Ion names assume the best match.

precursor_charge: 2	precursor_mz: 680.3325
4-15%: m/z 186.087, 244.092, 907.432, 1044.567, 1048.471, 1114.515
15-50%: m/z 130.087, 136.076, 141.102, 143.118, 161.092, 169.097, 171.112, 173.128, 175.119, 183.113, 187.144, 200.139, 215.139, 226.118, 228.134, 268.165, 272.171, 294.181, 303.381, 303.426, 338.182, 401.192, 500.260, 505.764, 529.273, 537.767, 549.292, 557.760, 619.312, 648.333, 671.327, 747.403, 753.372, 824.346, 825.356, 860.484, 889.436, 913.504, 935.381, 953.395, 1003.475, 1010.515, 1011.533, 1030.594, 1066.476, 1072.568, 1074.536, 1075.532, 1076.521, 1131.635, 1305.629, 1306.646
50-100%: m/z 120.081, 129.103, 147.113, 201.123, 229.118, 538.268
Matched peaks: 120.081 is immonium F | 129.103 is y1-H2O | 130.087 is y1-NH3 | 147.113 is y1 | 201.123 is a2 | 229.118 is b2 | 294.181 is y2 | 557.760 is y9-NH3++ | 671.327 is p-H2O++ | 824.346 is b7 | 889.436 is y7 | 935.381 is b8-H2O | 953.395 is b8 | 1003.475 is y8 | 1048.471 is b9-H2O | 1066.476 is b9 | 1114.515 is y9-NH3
Assignment: EVQNHESELFK
Assignment confidence: 0.99
Formula: C59H90N16O21
Calculated mass: 1358.6466 Da
Matched intensity: 36%
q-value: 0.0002

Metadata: The enzyme used for digestion was trypsin. The fragmentation method was HCD.